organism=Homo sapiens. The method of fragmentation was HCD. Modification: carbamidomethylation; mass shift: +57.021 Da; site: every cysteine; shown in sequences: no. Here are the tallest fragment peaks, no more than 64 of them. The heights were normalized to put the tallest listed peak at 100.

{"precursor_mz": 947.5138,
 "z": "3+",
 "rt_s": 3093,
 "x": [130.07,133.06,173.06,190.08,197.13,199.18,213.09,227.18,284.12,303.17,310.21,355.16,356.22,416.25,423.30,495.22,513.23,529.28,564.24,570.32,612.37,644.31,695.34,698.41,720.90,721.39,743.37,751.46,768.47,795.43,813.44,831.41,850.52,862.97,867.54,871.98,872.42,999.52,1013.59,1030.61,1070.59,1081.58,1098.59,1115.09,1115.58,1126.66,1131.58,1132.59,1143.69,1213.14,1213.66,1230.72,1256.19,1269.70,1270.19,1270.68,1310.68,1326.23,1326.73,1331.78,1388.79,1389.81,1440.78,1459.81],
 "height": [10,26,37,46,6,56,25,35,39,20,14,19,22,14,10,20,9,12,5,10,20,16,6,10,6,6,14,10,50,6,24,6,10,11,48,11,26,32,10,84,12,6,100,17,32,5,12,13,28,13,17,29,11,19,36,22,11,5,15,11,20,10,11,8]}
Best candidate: LIEVDKDWVPDAAGTSLYVRPVLIGN (prob. 0.99)
Mods: none
Elemental formula: C130H206N32O39
Precursor mass error: +2.7 ppm
From protein: Branched-chain-amino-acid aminotransferase, mitochondrial (BCAT2, O15382)
Organism: Homo sapiens
Measured neutral mass: 2839.520 Da
Order not fixed by the main ion series: V4-D5, P10-A13, P21-V22
Fragment assignments:
y1+ 133.06
y2-NH3+ 173.06
y2+ 190.08
VP internal 197.13
a2+ 199.18
PD internal 213.09
b2+ 227.18
PDA internal 284.12
y3+ 303.17
PVL internal 310.21
PDAA internal 355.16
b3+ 356.22
y4+ 416.25
PVLI internal 423.30
PDAAGT internal 513.23
KDWV internal 529.28
b5+ 570.32
y6+ 612.37
b6+ 698.41
y7+ 768.47
b7-H2O+ 795.43
b7+ 813.44
y8-NH3+ 850.52
y17-H2O++ 862.97
y8+ 867.54
y17++ 871.98
b8+ 999.52
y9-NH3+ 1013.59
y9+ 1030.61
a9+ 1070.59
b9+ 1098.59
b20++ 1115.09
b20++ M+1 1115.58
y10-NH3+ 1126.66
y10+ 1143.69
b22++ 1213.14
y11+ 1230.72
b23++ 1269.70
b23++ M+1 1270.19
b24++ 1326.23
b24++ M+1 1326.73
y12+ 1331.78
y13+ 1388.79